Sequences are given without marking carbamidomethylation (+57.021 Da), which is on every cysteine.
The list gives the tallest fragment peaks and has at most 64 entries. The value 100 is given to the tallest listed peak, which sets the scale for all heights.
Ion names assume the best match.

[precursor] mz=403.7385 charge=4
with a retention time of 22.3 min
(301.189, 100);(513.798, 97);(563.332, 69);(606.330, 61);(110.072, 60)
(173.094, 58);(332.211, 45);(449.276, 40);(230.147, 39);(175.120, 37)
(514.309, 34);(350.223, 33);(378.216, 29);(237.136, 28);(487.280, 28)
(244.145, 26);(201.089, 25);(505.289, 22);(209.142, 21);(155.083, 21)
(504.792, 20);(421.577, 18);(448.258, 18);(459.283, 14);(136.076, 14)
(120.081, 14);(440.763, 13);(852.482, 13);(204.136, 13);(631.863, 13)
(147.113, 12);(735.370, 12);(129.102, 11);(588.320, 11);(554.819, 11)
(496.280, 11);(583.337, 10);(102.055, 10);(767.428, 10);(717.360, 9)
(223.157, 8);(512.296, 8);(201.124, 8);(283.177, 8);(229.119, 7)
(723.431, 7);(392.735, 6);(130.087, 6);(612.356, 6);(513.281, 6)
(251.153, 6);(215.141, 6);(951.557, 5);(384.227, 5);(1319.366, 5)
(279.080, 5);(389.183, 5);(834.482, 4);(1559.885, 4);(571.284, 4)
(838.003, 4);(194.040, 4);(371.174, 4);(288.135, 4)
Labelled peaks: {"Imm-H": 110.072, "y1": 175.120, "internal VQ[Deamidated]-CO": 201.124, "a2": 209.142, "internal LH-CO": 223.157, "internal VQ[Deamidated]": 229.119, "b2": 237.136, "b4^2": 244.145, "internal LH": 251.153, "b3-H2O": 332.211, "b3": 350.223, "y6^2": 392.735, "y10^3": 421.577, "y7-NH3^2": 440.763, "y7^2": 449.276, "a4": 459.283, "b4": 487.280, "y8-NH3^2": 505.289, "internal Q[Deamidated]LNR": 513.281, "y8^2": 513.798, "y4": 514.309, "y9-NH3^2": 554.819, "y9^2": 563.332, "y10^2": 631.863, "y6-NH3": 767.428}
Best candidate: HVLHVQ[Deamidated]LNRPNKR - almost certain, 99%
Mods: deamidation on Q6
Theoretical neutral mass: 1610.9117 Da
Precursor mass error: +8.1 ppm
Intensity explained: 52%
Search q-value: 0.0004
From protein: Delta(3,5)-Delta(2,4)-dienoyl-CoA isomerase, mitochondrial (ECH1, Q13011)
Residues: 66-78
Taxon: Homo sapiens
Observed mass: 1610.925 Da
Residues the ladder does not order: H1-V2, N8-R9, P10-K12

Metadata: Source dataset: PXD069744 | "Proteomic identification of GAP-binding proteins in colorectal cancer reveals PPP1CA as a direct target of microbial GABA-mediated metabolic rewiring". The origin of the sample is Homo sapiens. Sample conditions: strain: RKO; material: cell lysate; health: colorectal cancer; treatment: glyceraldehyde 3-phosphate. The proteins had been digested by trypsin. The spectra come from Orbitrap Fusion Lumos, and fragmentation was by HCD.